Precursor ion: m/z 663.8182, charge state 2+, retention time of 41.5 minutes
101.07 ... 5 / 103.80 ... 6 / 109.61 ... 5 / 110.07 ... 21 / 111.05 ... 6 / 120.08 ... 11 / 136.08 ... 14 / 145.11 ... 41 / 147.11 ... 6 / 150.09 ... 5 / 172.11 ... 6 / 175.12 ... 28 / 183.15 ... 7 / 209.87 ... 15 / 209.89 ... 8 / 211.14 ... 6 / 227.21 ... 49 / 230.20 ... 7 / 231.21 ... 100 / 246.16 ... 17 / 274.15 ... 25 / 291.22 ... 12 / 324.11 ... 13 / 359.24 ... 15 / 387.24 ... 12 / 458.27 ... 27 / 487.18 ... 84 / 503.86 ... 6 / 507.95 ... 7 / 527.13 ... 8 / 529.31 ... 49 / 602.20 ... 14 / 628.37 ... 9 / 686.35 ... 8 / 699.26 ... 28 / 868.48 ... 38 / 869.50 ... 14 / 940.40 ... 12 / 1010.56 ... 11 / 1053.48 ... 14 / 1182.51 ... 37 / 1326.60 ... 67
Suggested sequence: (itraq4)-ELAAVPDYC(mmts)R
Est. probability: 0.99
Elemental formula: C54[13C]3H91N14[15N]O17S2; Intensity explained: 46%; Bond coverage: 9 of 9; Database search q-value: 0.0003
Marked peaks: y1 at 175.12, y2 at 324.11, y3 at 487.18, y4 at 602.20, y5 at 699.26, y8 at 940.40, y9 at 1053.48, b1 at 274.15, b2 at 387.24, b3 at 458.27, b4 at 529.31, b5 at 628.37, a1 at 246.16, a2 at 359.24, Y immonium at 136.08, intact tag at 145.11

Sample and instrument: Species in the dataset: Triticum aestivum and Triticum turgidum subsp. durum. Sample details: material: wholemeal flour (grain); extract: total extractable protein (50% 1-propanol, Tris-HCl, DTT), tryptic peptides; itraq mix: control cultivar (114, 116) and ATI-silenced line (115, 117). Protease: trypsin. Data acquired on Q Exactive HF.